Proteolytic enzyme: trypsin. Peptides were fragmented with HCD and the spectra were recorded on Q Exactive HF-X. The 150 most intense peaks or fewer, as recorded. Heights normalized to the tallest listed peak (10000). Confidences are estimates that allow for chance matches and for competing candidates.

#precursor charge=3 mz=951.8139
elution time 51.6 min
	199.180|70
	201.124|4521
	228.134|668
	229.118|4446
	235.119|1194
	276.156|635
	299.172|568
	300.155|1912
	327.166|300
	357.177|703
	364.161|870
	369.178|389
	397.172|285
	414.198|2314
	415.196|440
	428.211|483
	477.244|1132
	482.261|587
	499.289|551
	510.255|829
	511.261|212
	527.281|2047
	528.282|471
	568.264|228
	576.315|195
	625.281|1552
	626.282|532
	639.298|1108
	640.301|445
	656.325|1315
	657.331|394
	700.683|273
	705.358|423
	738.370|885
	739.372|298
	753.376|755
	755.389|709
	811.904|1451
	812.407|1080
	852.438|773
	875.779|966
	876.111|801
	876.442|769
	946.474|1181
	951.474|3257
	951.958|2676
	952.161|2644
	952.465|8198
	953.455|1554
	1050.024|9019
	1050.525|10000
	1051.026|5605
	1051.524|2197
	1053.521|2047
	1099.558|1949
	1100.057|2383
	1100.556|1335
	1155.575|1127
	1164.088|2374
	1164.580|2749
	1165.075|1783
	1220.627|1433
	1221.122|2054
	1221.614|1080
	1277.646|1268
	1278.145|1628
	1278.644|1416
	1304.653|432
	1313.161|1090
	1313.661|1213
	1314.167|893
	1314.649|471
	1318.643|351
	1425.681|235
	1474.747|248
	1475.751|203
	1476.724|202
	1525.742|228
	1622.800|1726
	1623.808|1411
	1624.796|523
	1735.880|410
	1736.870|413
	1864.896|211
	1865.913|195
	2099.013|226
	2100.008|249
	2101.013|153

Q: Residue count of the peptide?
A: It has 26 residues.

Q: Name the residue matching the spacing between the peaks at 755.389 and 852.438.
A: It works out to 97.049, which fits proline (P) (residue mass 97.053).

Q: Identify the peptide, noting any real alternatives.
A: DLANLEVPHELPTKQDGSGVKGYEEK
Probability correct: 99%

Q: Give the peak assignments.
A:
* 201.124 = a2
* 228.134 = internal-NL
* 229.118 = b2
* 235.119 = internal-PH
* 276.156 = y2
* 299.172 = internal-LAN
* 300.155 = b3
* 357.177 = internal-NLE
* 364.161 = internal-PHE
* 397.172 = b4-NH3
* 414.198 = b4
* 428.211 = internal-ANLE
* 477.244 = internal-PHEL
* 499.289 = a5
* 510.255 = b5-NH3
* 511.261 = b5-NH3 13C
* 527.281 = b5
* 528.282 = b5 13C
* 568.264 = y4
* 625.281 = y5
* 626.282 = y5 13C
* 639.298 = b6-NH3
* 640.301 = b6-NH3 13C
* 656.325 = b6
* 657.331 = b6 13C
* 738.370 = b7-NH3
* 739.372 = b7-NH3 13C
* 753.376 = y6
* 755.389 = b7
* 811.904 = y15^2
* 812.407 = y15^2 13C
* 852.438 = b8
* 875.779 = y24^3
* 876.111 = y24^3 13C
* 876.442 = y24^3 13C2
* 1050.024 = y19^2
* 1050.525 = y19^2 13C
* 1051.026 = y19^2 13C2
* 1051.524 = y19^2 13C3
* 1053.521 = y10
* 1099.558 = y20^2
* 1100.057 = y20^2 13C
* 1100.556 = y20^2 13C2
* 1155.575 = y21-NH3^2
* 1164.088 = y21^2
* 1164.580 = y21^2 13C
* 1165.075 = y21^2 13C2
* 1220.627 = y22^2
* 1221.122 = y22^2 13C
* 1221.614 = y22^2 13C2
* 1277.646 = y23^2
* 1278.145 = y23^2 13C
* 1278.644 = y23^2 13C2
* 1304.653 = y24-NH3^2
* 1313.161 = y24^2
* 1313.661 = y24^2 13C
* 1314.167 = y24^2 13C2
* 1525.742 = y14
* 1622.800 = y15
* 1623.808 = y15 13C
* 1735.880 = y16
* 1736.870 = y16 13C